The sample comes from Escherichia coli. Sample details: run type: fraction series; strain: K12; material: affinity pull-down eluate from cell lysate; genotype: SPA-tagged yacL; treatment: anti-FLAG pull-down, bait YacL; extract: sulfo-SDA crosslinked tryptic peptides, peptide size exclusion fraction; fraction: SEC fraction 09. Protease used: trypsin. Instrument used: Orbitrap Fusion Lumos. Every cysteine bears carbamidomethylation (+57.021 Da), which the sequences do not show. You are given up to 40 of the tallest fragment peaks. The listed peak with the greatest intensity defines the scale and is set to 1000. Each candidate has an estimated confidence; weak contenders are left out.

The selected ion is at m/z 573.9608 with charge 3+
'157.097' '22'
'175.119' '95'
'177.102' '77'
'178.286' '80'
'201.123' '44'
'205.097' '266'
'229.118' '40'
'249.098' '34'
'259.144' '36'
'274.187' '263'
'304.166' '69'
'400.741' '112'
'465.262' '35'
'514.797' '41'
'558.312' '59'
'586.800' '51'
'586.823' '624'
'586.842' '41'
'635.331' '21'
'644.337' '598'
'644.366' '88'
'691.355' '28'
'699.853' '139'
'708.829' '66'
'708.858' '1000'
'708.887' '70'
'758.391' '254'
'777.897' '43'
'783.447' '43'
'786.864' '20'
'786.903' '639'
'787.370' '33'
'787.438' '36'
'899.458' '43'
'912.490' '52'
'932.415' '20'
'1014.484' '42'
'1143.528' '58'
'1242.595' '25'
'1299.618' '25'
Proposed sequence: FGVEDGSVEGLRAEVR
Confidence: secure, 99%
Modifications: none; Molecular formula: C73H118N22O26; Monoisotopic mass: 1718.8588 Da; Matched intensity: 85%; Bond coverage: 11 of 15; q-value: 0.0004; Protein match: Trigger factor (tig, P0A851); Stretches of unproven order: G10-E14
Explained peaks: 175.119 y1, 274.187 y2, 400.741 y7++, 465.262 y8++, 514.797 y9++, 558.312 y10++, 586.823 y11++, 644.337 y12++, 708.858 y13++, 758.391 y14++, 786.903 y15++, 205.097 b2, 304.166 b3, 783.447 y7-NH3, 912.490 y8-NH3, 635.331 y12-H2O++, 699.853 y13-H2O++, 777.897 y15-H2O++, 177.102 a2, 157.097 internal-GV, 201.123 internal-VE-CO, 229.118 internal-VE